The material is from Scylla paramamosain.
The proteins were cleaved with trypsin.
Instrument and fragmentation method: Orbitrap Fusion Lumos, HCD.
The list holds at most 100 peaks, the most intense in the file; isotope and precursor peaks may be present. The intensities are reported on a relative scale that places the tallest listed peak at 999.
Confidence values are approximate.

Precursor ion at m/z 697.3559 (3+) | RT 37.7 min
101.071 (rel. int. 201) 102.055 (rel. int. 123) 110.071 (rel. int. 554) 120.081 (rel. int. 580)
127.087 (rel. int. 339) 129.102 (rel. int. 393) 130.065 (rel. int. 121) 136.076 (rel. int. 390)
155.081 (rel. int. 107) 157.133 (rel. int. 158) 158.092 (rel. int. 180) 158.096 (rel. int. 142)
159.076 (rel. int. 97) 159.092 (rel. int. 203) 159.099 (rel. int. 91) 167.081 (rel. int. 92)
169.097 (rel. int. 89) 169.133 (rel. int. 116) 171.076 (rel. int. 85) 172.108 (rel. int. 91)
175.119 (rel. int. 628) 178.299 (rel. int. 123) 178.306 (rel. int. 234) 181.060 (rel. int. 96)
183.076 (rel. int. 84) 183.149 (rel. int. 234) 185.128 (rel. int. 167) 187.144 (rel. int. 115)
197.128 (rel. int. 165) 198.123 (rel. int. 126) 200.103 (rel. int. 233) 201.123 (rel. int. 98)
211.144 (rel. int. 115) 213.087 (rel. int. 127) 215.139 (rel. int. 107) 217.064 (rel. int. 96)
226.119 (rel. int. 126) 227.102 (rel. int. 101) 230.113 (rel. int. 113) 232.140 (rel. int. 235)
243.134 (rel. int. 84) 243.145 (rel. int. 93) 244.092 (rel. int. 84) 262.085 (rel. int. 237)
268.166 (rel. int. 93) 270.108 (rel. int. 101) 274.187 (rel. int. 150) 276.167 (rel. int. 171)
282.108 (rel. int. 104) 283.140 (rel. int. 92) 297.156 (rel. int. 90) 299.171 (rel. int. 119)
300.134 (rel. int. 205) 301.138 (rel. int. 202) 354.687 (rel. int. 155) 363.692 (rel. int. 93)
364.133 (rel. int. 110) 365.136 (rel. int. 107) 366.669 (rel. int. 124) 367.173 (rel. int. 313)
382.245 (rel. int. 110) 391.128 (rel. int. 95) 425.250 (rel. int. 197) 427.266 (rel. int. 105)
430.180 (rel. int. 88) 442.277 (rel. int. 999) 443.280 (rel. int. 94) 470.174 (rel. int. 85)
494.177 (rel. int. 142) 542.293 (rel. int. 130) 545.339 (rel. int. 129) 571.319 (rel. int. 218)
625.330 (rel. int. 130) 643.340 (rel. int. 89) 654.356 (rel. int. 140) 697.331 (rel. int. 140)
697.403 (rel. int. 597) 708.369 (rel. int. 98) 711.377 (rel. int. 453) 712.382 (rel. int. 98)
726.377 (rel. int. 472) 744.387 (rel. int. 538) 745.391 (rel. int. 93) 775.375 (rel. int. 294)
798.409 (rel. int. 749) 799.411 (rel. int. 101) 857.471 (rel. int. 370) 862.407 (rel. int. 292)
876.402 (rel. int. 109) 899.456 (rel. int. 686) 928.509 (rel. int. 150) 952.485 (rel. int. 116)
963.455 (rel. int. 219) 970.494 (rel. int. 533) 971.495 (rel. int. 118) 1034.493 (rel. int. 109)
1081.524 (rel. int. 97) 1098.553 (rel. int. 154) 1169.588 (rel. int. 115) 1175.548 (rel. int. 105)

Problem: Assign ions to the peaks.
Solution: 101.071: immonium Q, 102.055: immonium E, 158.092: y1-NH3, 175.119: y1, 226.119: b2-NH3, 232.140: y2, 243.145: b2, 268.166: int PIG, 297.156: b3-NH3, 299.171: int NAL, 363.692: b7-H2O 2+, 425.250: y4-NH3, 427.266: b4, 442.277: y4, 443.280: y4 M+1, 542.293: b5, 571.319: y5, 625.330: b6-H2O, 643.340: b6, 654.356: y6-CH4SO, 711.377: y7-CH4SO, 712.382: y7-CH4SO M+1, 726.377: b7-H2O, 744.387: b7, 745.391: b7 M+1, 775.375: y7, 798.409: y8-CH4SO, 799.411: y8-CH4SO M+1, 857.471: b8, 862.407: y8, 899.456: y9-CH4SO, 928.509: b9, 963.455: y9, 970.494: y10-CH4SO, 971.495: y10-CH4SO M+1, 1034.493: y10, 1098.553: y11-CH4SO, 1169.588: y12-CH4SO

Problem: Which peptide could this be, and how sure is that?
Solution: KNALDTTLAQATSGM(ox)EPIGR (confidence 99%)

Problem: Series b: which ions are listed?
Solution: b2, b4, b5, b6, b7, b8 and b9.

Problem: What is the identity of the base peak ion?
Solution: m/z 442.277 is labelled y4, which refers to the last 4 residues (PIGR), charge 1+.

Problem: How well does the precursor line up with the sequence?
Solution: Theory gives m/z 697.3564; the error is then -0.7 ppm.

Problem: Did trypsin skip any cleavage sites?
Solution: 1 in total, after K1.